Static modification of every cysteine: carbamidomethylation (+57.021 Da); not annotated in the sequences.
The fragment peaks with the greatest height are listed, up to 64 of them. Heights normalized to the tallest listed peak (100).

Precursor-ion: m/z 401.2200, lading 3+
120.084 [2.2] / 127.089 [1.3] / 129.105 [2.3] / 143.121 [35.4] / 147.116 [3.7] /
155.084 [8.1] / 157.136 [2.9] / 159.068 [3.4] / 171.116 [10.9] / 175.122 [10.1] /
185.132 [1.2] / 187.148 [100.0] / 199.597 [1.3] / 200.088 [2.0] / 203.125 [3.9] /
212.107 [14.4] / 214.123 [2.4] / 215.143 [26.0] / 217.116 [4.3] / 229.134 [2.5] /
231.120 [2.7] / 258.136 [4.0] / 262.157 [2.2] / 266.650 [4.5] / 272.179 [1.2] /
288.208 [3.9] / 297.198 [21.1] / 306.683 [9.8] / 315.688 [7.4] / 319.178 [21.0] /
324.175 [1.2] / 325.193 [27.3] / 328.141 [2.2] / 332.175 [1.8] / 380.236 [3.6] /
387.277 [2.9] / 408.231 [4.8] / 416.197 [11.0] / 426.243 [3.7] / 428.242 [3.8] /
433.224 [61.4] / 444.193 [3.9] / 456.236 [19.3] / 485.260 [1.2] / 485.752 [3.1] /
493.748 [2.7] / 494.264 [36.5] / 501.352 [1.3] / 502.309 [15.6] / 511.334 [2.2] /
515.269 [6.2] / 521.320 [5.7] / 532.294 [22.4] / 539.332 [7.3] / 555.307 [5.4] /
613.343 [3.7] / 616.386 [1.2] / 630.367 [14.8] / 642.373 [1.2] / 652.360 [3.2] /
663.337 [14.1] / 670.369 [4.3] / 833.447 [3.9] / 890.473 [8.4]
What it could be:
1. TLPGGIMVNGSR: 99%
Molecular formula: C50H88N16O16S
Calculated monoisotopic mass: 1200.6285 Da
Intensity explained: 81%
Protein match: Guanylate-binding protein 5 (GBP5, Q96PP8)
Observed mass: 1200.638 Da
Fragment annotation: internal PG-28 = 127.089; internal GI-28 = 143.121; internal PG = 155.084; internal GI = 171.116; y1 = 175.122; a2 = 187.148; internal MV-28 = 203.125; internal PGG = 212.107; internal VN = 214.123; b2 = 215.143; y4^2 = 217.116; internal MV = 231.120; y5-17^2 = 258.136; y2 = 262.157; y5^2 = 266.650; y3 = 319.178; internal LPGG = 325.193; y6^2 = 332.175; b5-18 = 408.231; y4-17 = 416.197; b5 = 426.243; y4 = 433.224; internal PGGIM = 456.236; y10-18^2 = 485.260; y10-17^2 = 485.752; y10^2 = 494.264; a6 = 511.334; y5-17 = 515.269; b6-18 = 521.320; y5 = 532.294; b6 = 539.332; internal PGGIMV = 555.307; a7 = 642.373; b7-18 = 652.360; y6 = 663.337; b7 = 670.369; y8 = 833.447; y9 = 890.473

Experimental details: Organism: Homo sapiens. enzyme=trypsin. Acquired with HCD fragmentation.